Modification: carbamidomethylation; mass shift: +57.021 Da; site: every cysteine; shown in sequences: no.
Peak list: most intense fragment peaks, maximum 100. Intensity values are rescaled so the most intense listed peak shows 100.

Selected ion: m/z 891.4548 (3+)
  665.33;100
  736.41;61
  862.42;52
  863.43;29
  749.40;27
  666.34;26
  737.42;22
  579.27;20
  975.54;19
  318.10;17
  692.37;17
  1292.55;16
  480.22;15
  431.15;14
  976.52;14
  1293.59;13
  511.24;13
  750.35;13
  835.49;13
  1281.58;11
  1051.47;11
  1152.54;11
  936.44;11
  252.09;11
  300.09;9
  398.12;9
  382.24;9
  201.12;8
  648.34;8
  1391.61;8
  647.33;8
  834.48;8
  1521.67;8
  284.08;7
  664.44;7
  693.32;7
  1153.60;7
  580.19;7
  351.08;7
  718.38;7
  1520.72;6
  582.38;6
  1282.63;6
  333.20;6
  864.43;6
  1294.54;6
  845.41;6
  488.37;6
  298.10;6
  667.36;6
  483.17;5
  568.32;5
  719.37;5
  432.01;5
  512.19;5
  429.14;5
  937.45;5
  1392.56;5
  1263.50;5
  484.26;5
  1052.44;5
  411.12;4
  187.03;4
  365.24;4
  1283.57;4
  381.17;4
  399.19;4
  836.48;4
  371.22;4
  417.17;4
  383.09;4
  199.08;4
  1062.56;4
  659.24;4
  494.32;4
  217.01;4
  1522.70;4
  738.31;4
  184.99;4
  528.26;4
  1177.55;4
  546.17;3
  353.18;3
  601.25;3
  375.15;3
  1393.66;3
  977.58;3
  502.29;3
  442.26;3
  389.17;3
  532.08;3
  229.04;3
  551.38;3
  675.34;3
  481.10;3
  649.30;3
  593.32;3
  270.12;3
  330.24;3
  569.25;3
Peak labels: 382.24 [y3 +NLK(+8)]; 511.24 [y4 +E]; 568.32 [y5 +G]; 665.33 [y6 +P]; 736.41 [y7 +A]; 835.49 [y8 +V]; 936.44 [y9 +T]; 1051.47 [y10 +D]; 1152.54 [y11 +T]; 1281.58 [y12 +E]; 252.09 [b2 +HN]; 351.08 [b3 +V]; 480.22 [b4 +E]; 579.27 [b5 +V]; 692.37 [b6 +L]; 749.40 [b7 +G]; 375.15 [b7²⁺]; 862.42 [b8 +I]; 975.54 [b9 +L]; 1062.56 [b10 +S]; 1177.55 [b11 +D]; 1292.55 [b12 +D]; 1391.61 [b13 +V]; 1520.72 [b14 +E]; 365.24 [y3-NH3]; 648.34 [y6-NH3]; 718.38 [y7-H2O]; 675.34 [b6-NH3]; 845.41 [b8-NH3]; 481.10 [b4 isotope]; 512.19 [y4 isotope]; 580.19 [b5 isotope]; 649.30 [y6-NH3 isotope]; 666.34 [y6 isotope]; 693.32 [b6 isotope]; 737.42 [y7 isotope]; 750.35 [b7 isotope]; 836.48 [y8 isotope]; 863.43 [b8 isotope]; 937.45 [y9 isotope]; 976.52 [b9 isotope]; 1052.44 [y10 isotope]; 1153.60 [y11 isotope]; 1282.63 [y12 isotope]; 1293.59 [b12 isotope]; 1392.56 [b13 isotope]; 1521.67 [b14 isotope]
Peptide: HNVEVLGILSDDVETDTVAPGENLK(+8)
Certainty: secure, 99%
Other possibilities: none found
Modified residues: a heavy SILAC label on K25; Molecular formula: C108[13C]6H186N28[15N]2O43; Theoretical neutral mass: 2671.3432 Da; Bond coverage: 21 of 24; From protein: Eukaryotic peptide chain release factor GTP-binding subunit ERF3A (GSPT1, P15170); Organism: Homo sapiens; Neutral mass: 2671.343 Da

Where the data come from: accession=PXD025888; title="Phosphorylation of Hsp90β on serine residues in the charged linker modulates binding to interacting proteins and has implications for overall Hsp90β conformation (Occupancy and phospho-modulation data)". Species of origin: Homo sapiens. Data acquired on Orbitrap Fusion. Fragment m/z values are accurate only to about 0.5.